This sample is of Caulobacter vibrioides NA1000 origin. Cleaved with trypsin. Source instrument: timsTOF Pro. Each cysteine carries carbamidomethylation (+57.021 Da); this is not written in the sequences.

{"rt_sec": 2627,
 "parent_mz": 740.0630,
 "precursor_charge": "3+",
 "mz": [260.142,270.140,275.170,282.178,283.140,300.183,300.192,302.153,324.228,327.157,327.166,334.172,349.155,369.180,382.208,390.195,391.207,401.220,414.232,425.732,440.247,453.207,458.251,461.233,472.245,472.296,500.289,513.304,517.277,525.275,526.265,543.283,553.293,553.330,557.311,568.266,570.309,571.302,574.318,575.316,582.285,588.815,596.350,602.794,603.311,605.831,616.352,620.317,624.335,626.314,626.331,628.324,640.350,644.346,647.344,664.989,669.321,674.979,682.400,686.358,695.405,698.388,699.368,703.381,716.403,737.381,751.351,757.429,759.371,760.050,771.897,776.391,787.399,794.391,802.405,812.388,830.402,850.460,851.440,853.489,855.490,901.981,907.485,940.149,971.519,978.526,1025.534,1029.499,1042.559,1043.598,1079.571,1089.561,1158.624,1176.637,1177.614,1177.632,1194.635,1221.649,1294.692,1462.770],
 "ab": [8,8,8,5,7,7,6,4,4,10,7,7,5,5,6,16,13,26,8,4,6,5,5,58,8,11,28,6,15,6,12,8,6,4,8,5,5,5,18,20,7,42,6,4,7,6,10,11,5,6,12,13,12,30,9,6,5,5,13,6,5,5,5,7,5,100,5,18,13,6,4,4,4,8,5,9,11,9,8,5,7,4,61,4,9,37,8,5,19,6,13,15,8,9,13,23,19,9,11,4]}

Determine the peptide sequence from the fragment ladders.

Precursor neutral mass is 2217.167 Da (m/z 740.0630, charge state 3+).

y ions: C-terminus first, starting mass water plus a proton (19.018):
y 275.170: +256.152 = a mass that would fit K + Q
y 390.195: +115.025 = perhaps D
y 461.233: +71.038 = A
y 574.318: +113.085 = L/I
y 737.381: +163.063 = Y
y 850.460: +113.079 = L/I
y 907.485: +57.025 = G
y 978.526: +71.041 = A
y 1079.571: +101.045 = T
y 1176.637: +97.066 = P
Delta (MH+ - last y): 1041.54 = a stretch that the mass alone does not identify

b-ion ladder, read starting at the N-terminus, from a single proton (1.007):
b 401.220: +400.213 = a stretch that the mass alone does not identify
b 500.289: +99.069 = V
b 557.311: +57.022 = G
b 644.346: +87.035 = S
b 757.429: +113.083 = L/I
b 971.519: +214.090 = a mass that would fit D + V
b 1042.559: +71.040 = A

These singly charged ions give only part of the sequence: {400.213}VGSL{214.090}APTAGLYLA{115.025}{256.152}. L stands for leucine or isoleucine, which have the same mass.

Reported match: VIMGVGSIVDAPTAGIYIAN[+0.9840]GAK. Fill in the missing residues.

The gap of 400.213 is VIMG, calculated 400.214.
The gap of 214.090 is VD, calculated 214.095.
The gap of 115.025 is N[+0.9840], calculated 115.027.
The gap of 256.152 is GAK, calculated 256.154.
The whole peptide comes to 2217.172 Da, against 2217.167 measured.

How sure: confident
Assigned peaks: 737.381 y7, 907.485 y9, 461.233 y5, 588.815 y12(2+), 978.526 y10, 644.346 b7, 500.289 b5, 401.220 b4, 1042.559 b11, 574.318 y6, 757.429 b8, 390.195 y4, 1079.571 y11, 626.331 b7-H2O, 472.296 a5, 971.519 b10, 1176.637 y12, 850.460 y8, 557.311 b6, 851.440 y18-NH3(2+), 1158.624 y12-H2O, 275.170 y3, 603.311 internal PTAGIY, 327.166 internal PTAG, 440.247 internal PTAGI, 300.192 internal SIV, 282.178 internal SIV-H2O, 624.335 y13(2+), 302.153 internal IMG, 425.732 y8(2+)